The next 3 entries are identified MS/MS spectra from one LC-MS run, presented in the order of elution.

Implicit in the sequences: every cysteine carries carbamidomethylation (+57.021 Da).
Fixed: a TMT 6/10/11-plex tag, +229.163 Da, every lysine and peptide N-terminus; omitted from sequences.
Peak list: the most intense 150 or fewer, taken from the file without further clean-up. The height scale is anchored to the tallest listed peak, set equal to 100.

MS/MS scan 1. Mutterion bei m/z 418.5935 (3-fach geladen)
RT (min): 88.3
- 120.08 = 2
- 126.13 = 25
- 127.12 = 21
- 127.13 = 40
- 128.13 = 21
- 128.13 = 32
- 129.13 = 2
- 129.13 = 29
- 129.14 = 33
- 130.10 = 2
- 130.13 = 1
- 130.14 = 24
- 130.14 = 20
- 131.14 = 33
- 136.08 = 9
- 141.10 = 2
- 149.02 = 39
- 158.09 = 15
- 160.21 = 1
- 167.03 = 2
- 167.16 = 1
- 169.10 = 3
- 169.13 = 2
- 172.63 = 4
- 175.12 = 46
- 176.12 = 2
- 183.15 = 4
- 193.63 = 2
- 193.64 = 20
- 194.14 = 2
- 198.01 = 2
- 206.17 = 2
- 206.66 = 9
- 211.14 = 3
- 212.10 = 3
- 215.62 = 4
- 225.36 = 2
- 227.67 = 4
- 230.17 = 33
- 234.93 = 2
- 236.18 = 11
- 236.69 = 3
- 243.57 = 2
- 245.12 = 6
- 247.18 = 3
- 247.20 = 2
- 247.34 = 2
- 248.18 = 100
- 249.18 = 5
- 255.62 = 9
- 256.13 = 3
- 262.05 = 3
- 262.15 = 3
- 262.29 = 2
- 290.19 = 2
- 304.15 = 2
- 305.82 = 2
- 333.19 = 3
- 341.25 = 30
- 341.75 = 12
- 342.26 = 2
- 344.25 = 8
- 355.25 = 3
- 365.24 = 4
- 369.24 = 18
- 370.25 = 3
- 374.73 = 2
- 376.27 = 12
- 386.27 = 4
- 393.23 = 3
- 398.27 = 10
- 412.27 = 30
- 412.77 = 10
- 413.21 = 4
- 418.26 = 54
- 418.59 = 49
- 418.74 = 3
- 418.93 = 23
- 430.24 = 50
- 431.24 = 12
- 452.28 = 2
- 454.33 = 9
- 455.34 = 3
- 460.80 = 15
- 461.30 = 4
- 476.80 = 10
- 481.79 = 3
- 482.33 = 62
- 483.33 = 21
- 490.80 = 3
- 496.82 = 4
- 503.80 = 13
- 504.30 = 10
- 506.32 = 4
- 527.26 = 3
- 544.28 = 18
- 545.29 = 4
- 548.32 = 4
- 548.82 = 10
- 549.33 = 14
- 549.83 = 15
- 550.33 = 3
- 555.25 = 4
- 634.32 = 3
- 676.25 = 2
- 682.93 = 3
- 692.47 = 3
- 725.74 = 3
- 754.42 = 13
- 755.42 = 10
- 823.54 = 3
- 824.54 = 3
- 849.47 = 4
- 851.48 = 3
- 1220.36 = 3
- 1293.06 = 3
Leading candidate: RIPINPASR via the M+1 peak, probability 0.99
Fragment annotation:
  482.33 b(2)-NH3
  418.26 precursor+++
  430.24 y(4)
  418.59 precursor+++ isotope
  175.12 y(1)
  127.13 reporter
  129.14 reporter
  230.17 tag ion
  131.14 reporter
  128.13 reporter
  412.27 b(5)++
  129.13 reporter
  126.13 reporter
  130.14 reporter
  418.93 precursor+++ 2nd isotope
  127.12 reporter
  128.13 reporter
  483.33 b(2)-NH3 isotope
  193.64 b(1)++
  130.14 reporter
  544.28 y(5)
  158.09 y(1)-NH3
  460.80 b(6)++
  754.42 y(7)
  431.24 y(4) isotope
  755.42 y(7) isotope
  412.77 b(5)++ isotope
  245.12 y(2)-NH3
  413.21 y(4)-NH3
  461.30 b(6)++ isotope
  386.27 b(1)
  215.62 y(4)++
  545.29 y(5) isotope
  333.19 y(3)
  527.26 y(5)-NH3
  824.54 b(5) isotope
  262.15 y(2)
  823.54 b(5)
  355.25 b(4)++
  256.13 int(PAS)
  692.47 b(4)-NH3
  452.28 b(6)-NH3++
  194.14 b(1)++ isotope
  290.19 b(3)-NH3++
  176.12 y(1) isotope
  129.13 reporter
  130.13 reporter

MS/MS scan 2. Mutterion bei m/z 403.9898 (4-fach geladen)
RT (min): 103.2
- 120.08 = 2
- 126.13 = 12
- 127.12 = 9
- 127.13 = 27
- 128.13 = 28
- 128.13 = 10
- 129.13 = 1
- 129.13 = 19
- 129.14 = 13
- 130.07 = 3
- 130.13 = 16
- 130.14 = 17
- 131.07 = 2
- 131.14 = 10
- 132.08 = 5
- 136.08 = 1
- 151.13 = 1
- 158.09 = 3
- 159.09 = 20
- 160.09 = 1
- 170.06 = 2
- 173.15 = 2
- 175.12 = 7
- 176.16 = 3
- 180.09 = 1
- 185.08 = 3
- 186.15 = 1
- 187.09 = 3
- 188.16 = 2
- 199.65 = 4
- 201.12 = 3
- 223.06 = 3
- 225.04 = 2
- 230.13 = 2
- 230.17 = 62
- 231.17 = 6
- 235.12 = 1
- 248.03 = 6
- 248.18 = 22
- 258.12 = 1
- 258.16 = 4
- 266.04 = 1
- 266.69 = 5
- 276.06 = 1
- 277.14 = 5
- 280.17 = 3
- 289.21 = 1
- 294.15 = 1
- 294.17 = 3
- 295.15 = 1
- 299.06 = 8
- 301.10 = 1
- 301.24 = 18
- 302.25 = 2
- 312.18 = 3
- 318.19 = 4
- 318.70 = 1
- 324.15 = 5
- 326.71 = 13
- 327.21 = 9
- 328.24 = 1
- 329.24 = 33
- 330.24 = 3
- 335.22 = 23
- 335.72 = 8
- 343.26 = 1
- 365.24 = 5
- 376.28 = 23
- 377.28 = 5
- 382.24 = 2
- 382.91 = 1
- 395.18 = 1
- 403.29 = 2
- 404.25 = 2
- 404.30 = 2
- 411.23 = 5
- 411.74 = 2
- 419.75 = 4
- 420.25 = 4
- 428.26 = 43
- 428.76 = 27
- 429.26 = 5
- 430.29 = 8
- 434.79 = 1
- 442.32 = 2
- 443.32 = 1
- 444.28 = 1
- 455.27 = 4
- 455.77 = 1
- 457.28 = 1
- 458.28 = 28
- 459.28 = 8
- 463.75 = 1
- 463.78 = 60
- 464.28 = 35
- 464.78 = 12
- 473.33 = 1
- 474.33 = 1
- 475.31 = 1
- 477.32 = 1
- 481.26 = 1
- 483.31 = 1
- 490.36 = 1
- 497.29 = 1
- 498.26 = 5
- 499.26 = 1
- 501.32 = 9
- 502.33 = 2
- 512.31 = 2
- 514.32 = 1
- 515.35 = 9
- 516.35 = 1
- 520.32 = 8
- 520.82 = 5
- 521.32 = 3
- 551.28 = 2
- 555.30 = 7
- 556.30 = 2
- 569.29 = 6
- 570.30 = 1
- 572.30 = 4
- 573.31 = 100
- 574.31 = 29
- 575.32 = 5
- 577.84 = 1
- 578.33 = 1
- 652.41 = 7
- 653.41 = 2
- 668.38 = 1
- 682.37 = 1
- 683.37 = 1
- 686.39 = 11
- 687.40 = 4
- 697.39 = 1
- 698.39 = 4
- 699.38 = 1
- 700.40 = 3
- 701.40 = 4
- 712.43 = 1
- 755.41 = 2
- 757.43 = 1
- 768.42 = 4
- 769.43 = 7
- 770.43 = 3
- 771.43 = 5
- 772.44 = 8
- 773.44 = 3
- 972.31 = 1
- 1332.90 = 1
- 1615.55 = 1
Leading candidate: VEDLAWHRK via the M+1 peak, probability 0.99
Fragment annotation:
  573.31 b(3)
  230.17 tag ion
  463.78 y(5)++
  428.26 y(4)++
  464.28 y(5)++ isotope
  329.24 b(1)
  574.31 b(3) isotope
  458.28 b(2)
  128.13 reporter
  127.13 reporter
  428.76 y(4)++ isotope
  376.28 y(1)
  335.22 y(3)++
  159.09 immonium W
  129.13 reporter
  301.24 a(1)
  130.14 reporter
  130.13 reporter
  326.71 y(3)-NH3++
  129.14 reporter
  464.78 y(5)++ 2nd isotope
  126.13 reporter
  686.39 b(4)
  128.13 reporter
  131.14 reporter
  515.35 y(2)-NH3
  127.12 reporter
  327.21 y(3)-NH3++ isotope
  430.29 a(2)
  335.72 y(3)++ isotope
  459.28 b(2) isotope
  520.32 y(6)++
  555.30 b(3)-H2O
  652.41 y(3)-NH3
  231.17 tag ion isotope
  266.69 y(2)++
  520.82 y(6)++ isotope
  575.32 b(3) 2nd isotope
  429.26 y(4)++ 2nd isotope
  377.28 y(1) isotope
  324.15 int(WH)
  455.27 y(5)-NH3++
  687.40 b(4) isotope
  420.25 y(4)-NH3++ isotope
  419.75 y(4)-NH3++
  330.24 b(1) isotope
  294.17 int(HR)
  521.32 y(6)++ 2nd isotope
  653.41 y(3)-NH3 isotope
  551.28 int(AWHR)
  302.25 a(1) isotope
  556.30 b(3)-H2O isotope
  230.13 int(AW-CO)
  516.35 y(2)-NH3 isotope
  757.43 b(5)
  160.09 immonium W isotope
  578.33 y(7)++ isotope
  455.77 y(5)-NH3++ isotope
  395.18 int(AWH)
  258.12 int(AW)
  129.13 reporter
  577.84 y(7)++
  668.38 b(4)-H2O

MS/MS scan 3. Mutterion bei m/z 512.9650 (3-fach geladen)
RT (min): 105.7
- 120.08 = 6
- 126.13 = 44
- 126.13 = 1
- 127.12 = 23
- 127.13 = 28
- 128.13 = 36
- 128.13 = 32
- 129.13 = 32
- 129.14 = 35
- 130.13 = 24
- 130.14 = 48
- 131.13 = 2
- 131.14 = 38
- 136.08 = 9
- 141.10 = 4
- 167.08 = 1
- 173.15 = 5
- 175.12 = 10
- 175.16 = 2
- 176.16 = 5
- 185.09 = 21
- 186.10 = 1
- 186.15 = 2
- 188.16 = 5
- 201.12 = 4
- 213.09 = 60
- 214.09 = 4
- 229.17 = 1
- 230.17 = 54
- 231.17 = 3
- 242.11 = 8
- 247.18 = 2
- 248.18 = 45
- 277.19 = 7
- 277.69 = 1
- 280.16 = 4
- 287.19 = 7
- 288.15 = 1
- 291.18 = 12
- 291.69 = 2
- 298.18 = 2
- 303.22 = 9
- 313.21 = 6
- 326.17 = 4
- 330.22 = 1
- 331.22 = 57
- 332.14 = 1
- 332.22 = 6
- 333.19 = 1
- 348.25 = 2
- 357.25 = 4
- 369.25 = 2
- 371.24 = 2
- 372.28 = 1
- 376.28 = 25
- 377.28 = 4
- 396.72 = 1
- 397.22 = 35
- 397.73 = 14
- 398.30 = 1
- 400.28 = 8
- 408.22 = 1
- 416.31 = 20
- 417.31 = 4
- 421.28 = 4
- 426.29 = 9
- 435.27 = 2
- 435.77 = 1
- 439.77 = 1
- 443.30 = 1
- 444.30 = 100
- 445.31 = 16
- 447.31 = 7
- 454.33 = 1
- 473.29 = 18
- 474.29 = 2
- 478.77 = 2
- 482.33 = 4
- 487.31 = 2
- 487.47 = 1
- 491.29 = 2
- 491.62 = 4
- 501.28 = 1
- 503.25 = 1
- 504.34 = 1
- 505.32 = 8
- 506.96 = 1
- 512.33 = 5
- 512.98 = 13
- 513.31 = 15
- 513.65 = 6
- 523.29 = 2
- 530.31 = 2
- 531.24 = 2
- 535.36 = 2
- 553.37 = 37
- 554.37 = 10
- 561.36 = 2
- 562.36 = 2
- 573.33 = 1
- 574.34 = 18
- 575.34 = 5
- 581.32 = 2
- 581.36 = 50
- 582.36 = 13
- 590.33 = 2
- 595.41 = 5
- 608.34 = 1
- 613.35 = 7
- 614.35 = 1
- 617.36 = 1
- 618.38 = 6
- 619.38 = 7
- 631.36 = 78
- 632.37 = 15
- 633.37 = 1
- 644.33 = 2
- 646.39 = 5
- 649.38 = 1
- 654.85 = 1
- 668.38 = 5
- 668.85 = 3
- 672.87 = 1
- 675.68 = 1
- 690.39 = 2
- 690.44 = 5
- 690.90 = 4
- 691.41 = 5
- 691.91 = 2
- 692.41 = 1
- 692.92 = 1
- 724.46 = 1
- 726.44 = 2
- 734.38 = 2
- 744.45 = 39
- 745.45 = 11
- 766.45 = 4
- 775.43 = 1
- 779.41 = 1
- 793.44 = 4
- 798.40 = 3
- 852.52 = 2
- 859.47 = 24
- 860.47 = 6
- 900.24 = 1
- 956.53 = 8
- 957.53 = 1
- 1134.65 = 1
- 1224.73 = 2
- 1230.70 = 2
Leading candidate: TLHPDLGTD[-18.0106]K, probability 0.90
Fragment annotation:
  444.30 b(2)
  631.36 y(4)
  213.09 int(PD)
  331.22 b(1)
  230.17 tag ion
  581.36 b(3)
  130.14 reporter
  126.13 reporter
  744.45 y(5)
  131.14 reporter
  553.37 a(3)
  128.13 reporter
  397.22 b(5)++
  129.14 reporter
  128.13 reporter
  129.13 reporter
  127.13 reporter
  376.28 y(1)
  859.47 y(6)
  130.13 reporter
  127.12 reporter
  185.09 int(PD-CO)
  416.31 a(2)
  574.34 y(3)
  473.29 y(2)
  445.31 b(2) isotope
  632.37 y(4) isotope
  397.73 b(5)++ isotope
  582.36 b(3) isotope
  291.18 b(3)++
  745.45 y(5) isotope
  554.37 a(3) isotope
  303.22 a(1)
  426.29 b(2)-H2O
  956.53 y(7)
  613.35 y(4)-H2O
  332.22 b(1) isotope
  860.47 y(6) isotope
  575.34 y(3) isotope
  214.09 int(PD) isotope
  377.28 y(1) isotope
  417.31 a(2) isotope
  793.44 b(5)
  326.17 int(PDL)
  231.17 tag ion isotope
  726.44 y(5)-H2O
  478.77 y(7)++
  474.29 y(2) isotope
  291.69 b(3)++ isotope
  131.13 reporter
  186.10 int(PD-CO) isotope
  614.35 y(4)-H2O isotope
  506.96 precursor-H2O+++
  957.53 y(7) isotope
  775.43 b(5)-H2O
  633.37 y(4) 2nd isotope
  126.13 reporter

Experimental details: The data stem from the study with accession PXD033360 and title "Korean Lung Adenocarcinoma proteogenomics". The origin of the sample is Homo sapiens. Experimental condition: material: lung tissue; clinical group: never-smoker lung adenocarcinoma without EGFR or ALK alteration; extract: tryptic peptides, high-pH reversed-phase fraction, global proteome; fraction: 5. Proteins were subjected to digestion with trypsin. Precursors were fragmented using HCD; instrument: Q Exactive.